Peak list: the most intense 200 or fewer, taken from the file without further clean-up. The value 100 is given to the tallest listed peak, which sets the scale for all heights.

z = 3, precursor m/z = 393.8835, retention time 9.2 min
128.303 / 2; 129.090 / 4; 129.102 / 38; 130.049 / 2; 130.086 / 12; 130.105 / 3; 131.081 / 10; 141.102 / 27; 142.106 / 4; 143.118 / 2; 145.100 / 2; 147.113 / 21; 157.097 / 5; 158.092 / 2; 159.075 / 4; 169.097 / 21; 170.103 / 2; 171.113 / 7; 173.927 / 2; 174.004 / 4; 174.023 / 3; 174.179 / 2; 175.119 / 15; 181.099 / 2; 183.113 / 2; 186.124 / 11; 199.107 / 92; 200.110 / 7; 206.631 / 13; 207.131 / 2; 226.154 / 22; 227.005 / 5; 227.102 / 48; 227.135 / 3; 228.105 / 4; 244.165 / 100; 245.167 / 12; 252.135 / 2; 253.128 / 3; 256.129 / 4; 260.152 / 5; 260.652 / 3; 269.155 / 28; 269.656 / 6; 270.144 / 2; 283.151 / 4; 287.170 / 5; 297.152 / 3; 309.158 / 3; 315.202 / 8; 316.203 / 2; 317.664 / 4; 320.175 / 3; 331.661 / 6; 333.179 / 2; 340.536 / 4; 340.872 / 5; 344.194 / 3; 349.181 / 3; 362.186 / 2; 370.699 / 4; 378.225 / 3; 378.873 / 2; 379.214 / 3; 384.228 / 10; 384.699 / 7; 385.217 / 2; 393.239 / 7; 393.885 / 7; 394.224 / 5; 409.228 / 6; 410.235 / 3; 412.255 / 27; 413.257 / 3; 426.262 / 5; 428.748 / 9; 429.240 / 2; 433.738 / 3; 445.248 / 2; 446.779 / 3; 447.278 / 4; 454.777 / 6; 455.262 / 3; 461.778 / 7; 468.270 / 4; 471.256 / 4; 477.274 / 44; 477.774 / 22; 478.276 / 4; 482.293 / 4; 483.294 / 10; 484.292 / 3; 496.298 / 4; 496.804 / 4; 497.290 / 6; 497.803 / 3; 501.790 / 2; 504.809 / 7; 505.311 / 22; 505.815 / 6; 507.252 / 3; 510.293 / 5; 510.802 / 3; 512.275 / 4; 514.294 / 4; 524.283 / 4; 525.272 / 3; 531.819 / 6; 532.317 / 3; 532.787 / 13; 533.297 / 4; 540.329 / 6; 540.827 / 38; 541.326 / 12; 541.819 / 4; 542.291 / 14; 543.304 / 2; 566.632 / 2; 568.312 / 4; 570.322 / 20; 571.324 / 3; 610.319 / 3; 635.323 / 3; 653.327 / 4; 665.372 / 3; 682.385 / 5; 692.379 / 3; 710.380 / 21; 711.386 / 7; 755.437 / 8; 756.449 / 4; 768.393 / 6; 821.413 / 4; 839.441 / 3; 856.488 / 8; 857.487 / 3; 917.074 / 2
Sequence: PEPTK(cam)SAPAPK
Reliability: fairly high
Other contenders: none in contention
Elemental formula: C52H86N14O17
Calculated mass: 1178.6295 Da
Precursor mass error: -0.7 ppm
Matched intensity: 60%
Bonds covered: 9 of 10
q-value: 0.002
From protein: Histone H2B type 1-D (H2BC5, P58876)
Protein positions: 2-12
Neutral mass: 1178.629 Da
Residues whose order the peaks leave open: P1-E2
Ion assignments:
| m/z | ion |
|---|---|
| 147.11 | y1 +K |
| 244.17 | y2 +P |
| 315.20 | y3 +A |
| 412.26 | y4 +P |
| 206.63 | y4^2+ |
| 483.29 | y5 +A |
| 570.32 | y6 +S |
| 755.44 | y7 +K(cam) |
| 378.23 | y7^2+ |
| 856.49 | y8 +T |
| 428.75 | y8^2+ |
| 477.27 | y9^2+ +P |
| 227.10 | b2 +PE |
| 610.32 | b5 +PTK(cam) |
| 349.18 | b6^2+ +S |
| 768.39 | b7 +A |
| 384.70 | b7^2+ |
| 129.10 | y1-H2O |
| 130.09 | y1-NH3 |
| 226.15 | y2-H2O |
| 227.14 | y2-NH3 |
| 468.27 | y9-H2O^2+ |
| 532.79 | y10-H2O^2+ |
| 297.15 | b5-NH3^2+ |
| 199.11 | a2 |
| 393.89 | p^3+ |
| 131.08 | int SA-CO |
| 141.10 | int AP-CO |
| 159.08 | int SA |
| 169.10 | int AP |
| 256.13 | int SAP |
| 287.17 | int TK(cam) |
| 344.19 | int K(cam)SA |
| 471.26 | int PTK(cam)S |
| 542.29 | int PTK(cam)SA |
| 130.11 | y1-H2O iso1 |
| 142.11 | int AP-CO iso1 |
| 200.11 | a2 iso1 |
| 207.13 | y4^2+ iso1 |
| 228.11 | b2 iso1 |
| 245.17 | y2 iso1 |
| 316.20 | y3 iso1 |
| 413.26 | y4 iso1 |
| 477.77 | y9^2+ iso1 |
| 478.28 | y9^2+ iso2 |
| 484.29 | y5 iso1 |
| 571.32 | y6 iso1 |
| 857.49 | y8 iso1 |

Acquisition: The specimen is from Homo sapiens. Digested with trypsin. The spectra come from Orbitrap Exploris 480, and fragmentation was by HCD.